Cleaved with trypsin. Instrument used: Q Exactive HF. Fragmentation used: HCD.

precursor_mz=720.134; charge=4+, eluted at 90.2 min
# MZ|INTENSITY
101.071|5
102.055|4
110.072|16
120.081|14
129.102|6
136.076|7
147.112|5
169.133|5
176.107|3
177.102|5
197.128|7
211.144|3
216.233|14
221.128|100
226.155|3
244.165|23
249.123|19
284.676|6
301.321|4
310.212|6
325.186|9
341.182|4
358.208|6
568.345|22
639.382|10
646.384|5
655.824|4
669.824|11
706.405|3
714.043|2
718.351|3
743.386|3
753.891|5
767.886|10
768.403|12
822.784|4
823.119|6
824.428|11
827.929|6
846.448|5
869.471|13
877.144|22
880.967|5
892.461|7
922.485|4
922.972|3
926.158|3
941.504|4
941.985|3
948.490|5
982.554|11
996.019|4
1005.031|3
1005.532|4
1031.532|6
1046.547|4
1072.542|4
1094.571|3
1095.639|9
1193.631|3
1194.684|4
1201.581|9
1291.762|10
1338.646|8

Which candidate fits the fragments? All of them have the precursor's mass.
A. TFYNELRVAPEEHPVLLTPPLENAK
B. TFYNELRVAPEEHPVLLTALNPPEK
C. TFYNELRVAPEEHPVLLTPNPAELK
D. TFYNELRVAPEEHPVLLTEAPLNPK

Candidate D.

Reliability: 99%
Peak assignments:
- 102.055: Imm-E
- 110.072: Imm-H
- 120.081: Imm-F
- 129.102: y1-18
- 136.076: Imm-Y
- 147.112: y1
- 169.133: internal PV-28
- 197.128: internal PV
- 211.144: internal PL
- 221.128: a2
- 226.155: y2-18
- 244.165: y2
- 249.123: b2
- 284.676: y5^2
- 310.212: internal PVL
- 325.186: internal PLN
- 341.182: y3-17
- 358.208: y3
- 568.345: y5
- 639.382: y6
- 646.384: y12^2
- 706.405: y13-17^2
- 822.784: y22^3
- 823.119: y22^3+i
- 869.471: y8
- 877.144: y23^3
- 926.158: y24^3
- 948.490: b16^2
- 982.554: y9
- 996.019: b17-18^2
- 1005.031: b17^2
- 1005.532: b17^2+i
- 1046.547: b18-18^2
- 1094.571: b9
- 1095.639: y10
- 1291.762: y12